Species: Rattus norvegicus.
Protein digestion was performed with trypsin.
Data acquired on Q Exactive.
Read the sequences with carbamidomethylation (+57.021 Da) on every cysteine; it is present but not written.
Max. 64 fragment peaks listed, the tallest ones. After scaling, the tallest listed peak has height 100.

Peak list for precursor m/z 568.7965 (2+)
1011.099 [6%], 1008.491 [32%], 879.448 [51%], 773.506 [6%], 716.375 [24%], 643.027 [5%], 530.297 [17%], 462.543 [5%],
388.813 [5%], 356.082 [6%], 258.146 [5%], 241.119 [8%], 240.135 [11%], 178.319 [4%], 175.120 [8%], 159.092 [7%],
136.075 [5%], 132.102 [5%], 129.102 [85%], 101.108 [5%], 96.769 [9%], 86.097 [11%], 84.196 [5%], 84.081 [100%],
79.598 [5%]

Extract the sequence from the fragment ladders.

For precursor m/z 568.7965 and charge 2+: neutral mass 1135.578 Da.

y series, read from the C-terminus, starting from water plus a proton (19.018):
y1 175.120: +156.102 = R
y 530.297: +355.177 = residues not identified by this step
y 716.375: +186.078 = W
y 879.448: +163.073 = Y
y 1008.491: +129.043 = E
What remains between the final y ion and the whole peptide (MH+)? 128.09 = K

Partial sequence: KEYW[355.177 Da]R.

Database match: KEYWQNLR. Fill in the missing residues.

QNL accounts for the 355.177 gap (calc. 355.186).
Its calculated mass is 1135.577 Da, and the precursor gives 1135.578.

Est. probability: 99%
Peaks accounted for: Imm-K-NH3 (84.081) | Imm-L/I (86.097) | a1 (101.108) | Imm-Y (136.075) | Imm-W (159.092) | y1 (175.120) | b2-H2O (240.135) | b2-NH3 (241.119) | b2 (258.146) | y4 (530.297) | y5 (716.375) | y6 (879.448) | y7 (1008.491)